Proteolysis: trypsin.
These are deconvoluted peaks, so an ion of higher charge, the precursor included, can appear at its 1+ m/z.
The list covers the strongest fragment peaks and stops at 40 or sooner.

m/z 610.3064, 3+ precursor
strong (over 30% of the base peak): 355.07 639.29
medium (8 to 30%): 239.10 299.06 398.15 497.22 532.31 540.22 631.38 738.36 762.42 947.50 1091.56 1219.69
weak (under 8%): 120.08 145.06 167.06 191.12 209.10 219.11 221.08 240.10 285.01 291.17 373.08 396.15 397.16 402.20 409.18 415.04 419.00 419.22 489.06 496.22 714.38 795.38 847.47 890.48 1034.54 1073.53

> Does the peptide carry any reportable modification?
Negative.

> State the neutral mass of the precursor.
Neutral mass = 3 × (m/z − 1.00728) = 1827.897 Da.

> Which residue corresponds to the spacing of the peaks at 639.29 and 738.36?
The interval measures 99.07 and matches valine (V), residue mass 99.07.

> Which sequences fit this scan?
HAAEMVVGSGQMVLQSGK (very high)

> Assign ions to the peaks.
291.17: y3; 419.22: y4; 532.31: y5; 631.38: y6; 762.42: y7; 890.48: y8; 947.50: y9; 1034.54: y10; 1091.56: y11; 209.10: b2; 409.18: b4; 540.22: b5; 639.29: b6; 738.36: b7; 795.38: b8; 402.20: y4-NH3; 1073.53: y11-H2O; 145.06: int GS